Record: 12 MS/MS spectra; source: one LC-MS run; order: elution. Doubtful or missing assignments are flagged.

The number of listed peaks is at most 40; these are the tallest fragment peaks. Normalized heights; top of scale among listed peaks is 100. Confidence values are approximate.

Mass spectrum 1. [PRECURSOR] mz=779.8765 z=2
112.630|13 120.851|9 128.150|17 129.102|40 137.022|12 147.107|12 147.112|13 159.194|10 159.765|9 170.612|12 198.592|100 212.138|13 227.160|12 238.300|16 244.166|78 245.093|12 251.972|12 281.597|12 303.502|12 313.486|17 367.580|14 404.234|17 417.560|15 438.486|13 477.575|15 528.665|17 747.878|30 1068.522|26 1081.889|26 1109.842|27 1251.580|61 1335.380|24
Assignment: KM[+15.9949]SQPQRPAC[+57.0215]DPK
ID confidence: 90%
Lower-ranked matches: none
Monoisotopic mass: 1557.7392 Da
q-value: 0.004
What each peak is:
147.112 → y1+
244.166 → y2+
1068.522 → y9+
129.102 → y1-H2O+
212.138 → b2-CH4SO+
747.878 → parent-CH4SO++

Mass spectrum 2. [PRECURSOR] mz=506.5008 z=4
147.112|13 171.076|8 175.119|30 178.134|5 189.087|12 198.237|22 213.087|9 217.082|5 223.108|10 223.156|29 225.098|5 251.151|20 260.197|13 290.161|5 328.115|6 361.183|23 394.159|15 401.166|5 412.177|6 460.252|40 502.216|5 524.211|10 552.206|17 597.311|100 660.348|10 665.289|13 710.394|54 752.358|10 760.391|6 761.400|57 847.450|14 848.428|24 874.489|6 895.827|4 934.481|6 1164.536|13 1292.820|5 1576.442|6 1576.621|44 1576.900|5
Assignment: KKTDTSTPDDSHLHVGER
ID confidence: 90%
Lower-ranked matches: none
Monoisotopic mass: 2021.9766 Da
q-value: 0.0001
What each peak is:
175.119 → y1+
361.183 → y3+
460.252 → y4+
597.311 → y5+
710.394 → y6+
847.450 → y7+
934.481 → y8+
1164.536 → y10+
171.076 → int TS-H2O
189.087 → int TS
213.087 → int PD
217.082 → int TD
223.156 → int HL-CO
225.098 → int SH
251.151 → int HL
328.115 → int PDD
401.166 → int STPD
552.206 → int PDDSH
665.289 → int PDDSHL

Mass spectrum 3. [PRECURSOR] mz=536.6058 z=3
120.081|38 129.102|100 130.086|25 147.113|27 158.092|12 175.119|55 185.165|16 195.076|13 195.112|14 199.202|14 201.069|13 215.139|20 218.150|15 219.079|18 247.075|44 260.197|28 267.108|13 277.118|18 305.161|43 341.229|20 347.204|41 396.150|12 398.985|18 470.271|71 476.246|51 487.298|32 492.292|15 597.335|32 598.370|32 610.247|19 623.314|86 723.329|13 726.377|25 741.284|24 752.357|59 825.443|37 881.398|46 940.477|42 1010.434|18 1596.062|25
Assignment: RLAEKEEEFEATR
ID confidence: 99%
Lower-ranked matches: none
Monoisotopic mass: 1606.7951 Da
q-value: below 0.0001
What each peak is:
175.119 → y1+
347.204 → y3+
476.246 → y4+
623.314 → y5+
752.357 → y6+
881.398 → y7+
1010.434 → y8+
341.229 → b3+
470.271 → b4+
598.370 → b5+
158.092 → y1-NH3+
277.118 → int EF
120.081 → imm. F

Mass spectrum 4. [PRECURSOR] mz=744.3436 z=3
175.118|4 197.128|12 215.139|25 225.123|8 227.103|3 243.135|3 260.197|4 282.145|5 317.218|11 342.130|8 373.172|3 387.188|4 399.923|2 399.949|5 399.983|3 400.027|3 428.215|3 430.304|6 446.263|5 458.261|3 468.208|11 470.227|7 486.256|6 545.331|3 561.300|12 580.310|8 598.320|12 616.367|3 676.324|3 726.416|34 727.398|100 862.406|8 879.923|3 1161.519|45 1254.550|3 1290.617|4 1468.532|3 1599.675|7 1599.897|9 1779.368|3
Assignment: EIDDPEDKKPSDWDEREK
ID confidence: 90%
Lower-ranked matches: none
Monoisotopic mass: 2230.0026 Da
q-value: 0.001
What each peak is:
561.300 → y4+
676.324 → y5+
862.406 → y6+
1161.519 → y9+
879.923 → y14++
243.135 → b2+
225.123 → b2-H2O+
215.139 → a2+
342.130 → int DPE
373.172 → int EDK
428.215 → int KPSD
470.227 → int PEDK
598.320 → int PEDKK

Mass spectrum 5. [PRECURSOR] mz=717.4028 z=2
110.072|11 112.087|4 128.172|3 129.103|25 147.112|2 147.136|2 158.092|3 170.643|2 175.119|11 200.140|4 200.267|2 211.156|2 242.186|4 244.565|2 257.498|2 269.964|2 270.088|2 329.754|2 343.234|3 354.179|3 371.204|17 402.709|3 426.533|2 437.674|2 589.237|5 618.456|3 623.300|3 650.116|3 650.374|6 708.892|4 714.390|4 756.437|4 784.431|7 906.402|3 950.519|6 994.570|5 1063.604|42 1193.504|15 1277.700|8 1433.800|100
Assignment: RVDISNVPLHGAR
ID confidence: 99%
Lower-ranked matches: none
Monoisotopic mass: 1432.7899 Da
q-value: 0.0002
What each peak is:
175.119 → y1+
650.374 → y6+
950.519 → y9+
1063.604 → y10+
1277.700 → y12+
371.204 → b3+
784.431 → b7+
994.570 → b9+
158.092 → y1-NH3+
354.179 → b3-NH3+
756.437 → a7+
708.892 → parent-NH3++
1433.800 → parent+
110.072 → imm. H
112.087 → imm. R-NH3

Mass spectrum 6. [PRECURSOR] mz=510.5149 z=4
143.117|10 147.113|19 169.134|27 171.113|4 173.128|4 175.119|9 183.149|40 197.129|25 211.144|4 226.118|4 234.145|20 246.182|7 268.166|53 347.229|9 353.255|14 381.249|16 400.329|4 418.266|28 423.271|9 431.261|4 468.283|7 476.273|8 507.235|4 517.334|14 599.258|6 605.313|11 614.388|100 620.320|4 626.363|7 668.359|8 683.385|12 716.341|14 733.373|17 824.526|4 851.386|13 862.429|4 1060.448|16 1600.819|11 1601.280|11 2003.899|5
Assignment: EDKYGAHNYHPLPVALSK
ID confidence: 90%
Lower-ranked matches: none
Monoisotopic mass: 2038.0272 Da
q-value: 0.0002
What each peak is:
147.113 → y1+
234.145 → y2+
347.229 → y3+
418.266 → y4+
517.334 → y5+
614.388 → y6+
824.526 → y8+
1060.448 → b9-H2O+
599.258 → b10-H2O++
268.166 → int PVA
381.249 → int LPVA
468.283 → int PVALS

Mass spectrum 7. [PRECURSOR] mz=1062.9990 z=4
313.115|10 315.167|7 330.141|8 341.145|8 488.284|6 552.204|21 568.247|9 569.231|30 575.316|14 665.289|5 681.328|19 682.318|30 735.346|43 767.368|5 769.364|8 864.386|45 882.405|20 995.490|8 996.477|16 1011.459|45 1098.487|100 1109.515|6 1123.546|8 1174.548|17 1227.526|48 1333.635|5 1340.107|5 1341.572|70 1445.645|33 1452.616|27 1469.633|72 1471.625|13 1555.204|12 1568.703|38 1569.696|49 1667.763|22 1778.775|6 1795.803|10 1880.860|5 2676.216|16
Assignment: QQTNNISNIQSSGTVGEKDSIHDQVVQNESFEC[+57.0215]SAELR
ID confidence: 90%
Lower-ranked matches: none
Monoisotopic mass: 4247.9625 Da
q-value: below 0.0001
What each peak is:
488.284 → y4+
575.316 → y5+
735.346 → y6+
864.386 → y7+
1011.459 → y8+
1098.487 → y9+
1227.526 → y10+
1341.572 → y11+
1469.633 → y12+
1568.703 → y13+
1667.763 → y14+
1452.616 → y12-NH3+
1880.860 → y34-NH3++
341.145 → b3-NH3+
568.247 → b5-H2O+
569.231 → b5-NH3+
681.328 → b6-H2O+
682.318 → b6-NH3+
882.405 → b8-H2O+
995.490 → b9-H2O+
996.477 → b9-NH3+
1123.546 → b10-H2O+
315.167 → int NIS
330.141 → int TNN
1569.696 → y13+ M+1

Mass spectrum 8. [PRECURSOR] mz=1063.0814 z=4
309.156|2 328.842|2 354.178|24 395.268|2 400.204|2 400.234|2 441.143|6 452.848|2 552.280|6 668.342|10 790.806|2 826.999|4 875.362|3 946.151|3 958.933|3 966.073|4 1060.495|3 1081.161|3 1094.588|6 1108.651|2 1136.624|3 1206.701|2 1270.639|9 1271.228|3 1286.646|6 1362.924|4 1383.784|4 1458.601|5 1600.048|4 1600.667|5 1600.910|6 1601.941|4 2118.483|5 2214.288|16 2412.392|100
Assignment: TSNLM[+15.9949]NSQPALLPTPQQPTPSVGTVATIQLEVPRPPAIIR
ID confidence: 60%
Lower-ranked matches: none
What each peak is:
966.073 → y18++
2214.288 → y21+
2412.392 → y23+
1206.701 → y23++
1286.646 → b12+
875.362 → b8-NH3+
354.178 → int PQQ
552.280 → int PTPQQ

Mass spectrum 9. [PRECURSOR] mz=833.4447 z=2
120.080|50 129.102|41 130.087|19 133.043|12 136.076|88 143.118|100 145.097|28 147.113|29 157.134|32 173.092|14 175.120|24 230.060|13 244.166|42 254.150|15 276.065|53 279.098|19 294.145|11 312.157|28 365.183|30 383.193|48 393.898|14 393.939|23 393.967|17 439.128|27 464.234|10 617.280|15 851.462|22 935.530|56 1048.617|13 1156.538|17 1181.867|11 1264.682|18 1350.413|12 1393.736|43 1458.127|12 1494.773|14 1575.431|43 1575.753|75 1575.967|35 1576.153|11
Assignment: [-17.0265]-QVTALATFPHLLEDK
ID confidence: 90%
Lower-ranked matches: none
Monoisotopic mass: 1664.8774 Da
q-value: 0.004
What each peak is:
147.113 → y1+
851.462 → y7+
312.157 → b3+
383.193 → b4+
129.102 → y1-H2O+
130.087 → y1-NH3+
294.145 → b3-H2O+
365.183 → b4-H2O+
120.080 → imm. F

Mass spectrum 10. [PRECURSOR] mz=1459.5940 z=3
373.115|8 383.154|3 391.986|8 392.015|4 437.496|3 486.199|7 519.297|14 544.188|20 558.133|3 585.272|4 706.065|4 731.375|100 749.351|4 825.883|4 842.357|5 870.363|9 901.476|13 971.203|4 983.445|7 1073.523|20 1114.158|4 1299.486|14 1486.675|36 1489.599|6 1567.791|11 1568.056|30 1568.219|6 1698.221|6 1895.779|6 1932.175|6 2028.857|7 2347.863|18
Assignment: [-17.0265]-QDSDRDGILNEFDDDDDNDGIPDSEDPDSNGDGIPDC[+57.0215]IVK
ID confidence: 60%
Lower-ranked matches: none
What each peak is:
519.297 → y4+
731.375 → y6+
901.476 → y8+
1073.523 → y10+
1486.675 → y14+
870.363 → b8+
983.445 → b9+
2347.863 → b21+
842.357 → a8+
373.115 → int PDC[+57.0215]
486.199 → int IPDC[+57.0215]
544.188 → int PDSED
585.272 → int PDC[+57.0215]IV

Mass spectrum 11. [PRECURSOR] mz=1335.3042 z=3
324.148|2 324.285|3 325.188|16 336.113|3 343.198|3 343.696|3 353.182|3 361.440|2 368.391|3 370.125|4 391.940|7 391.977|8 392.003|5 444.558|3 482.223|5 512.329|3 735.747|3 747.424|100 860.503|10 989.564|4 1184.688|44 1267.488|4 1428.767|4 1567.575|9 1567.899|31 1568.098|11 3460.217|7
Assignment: EAGIEEEEEEVIEKEIM[+15.9949]NLDTEDEPVQIPSTTTLK
ID confidence: 60%
Lower-ranked matches: none
What each peak is:
747.424 → y7+
860.503 → y8+
1184.688 → y11+
1428.767 → y13+
353.182 → b4-H2O+
482.223 → b5-H2O+
325.188 → int PVQ

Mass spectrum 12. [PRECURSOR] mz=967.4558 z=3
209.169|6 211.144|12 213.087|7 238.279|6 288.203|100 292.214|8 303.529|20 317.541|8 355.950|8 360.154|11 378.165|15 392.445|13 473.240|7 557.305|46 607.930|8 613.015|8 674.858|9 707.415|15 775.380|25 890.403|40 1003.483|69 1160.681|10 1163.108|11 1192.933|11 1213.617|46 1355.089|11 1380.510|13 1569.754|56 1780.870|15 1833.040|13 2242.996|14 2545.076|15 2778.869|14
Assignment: ETFIYQWLDTEM[+15.9949]NPILDSMGPDLR
ID confidence: 90%
Lower-ranked matches: none
Monoisotopic mass: 2899.3408 Da
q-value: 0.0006
What each peak is:
288.203 → y2+
557.305 → y5+
775.380 → y7+
890.403 → y8+
1003.483 → y9+
1213.617 → y11+
378.165 → b3+
213.087 → b2-H2O+
360.154 → b3-H2O+
473.240 → b4-H2O+
211.144 → int PI

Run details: Organism: Schistosoma mansoni. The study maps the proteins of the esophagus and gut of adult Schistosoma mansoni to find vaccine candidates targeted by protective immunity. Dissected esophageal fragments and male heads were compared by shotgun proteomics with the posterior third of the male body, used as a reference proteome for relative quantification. Experimental condition: material: esophageal fragment; time: adult, 45 days after mouse infection. The proteins were cleaved with trypsin.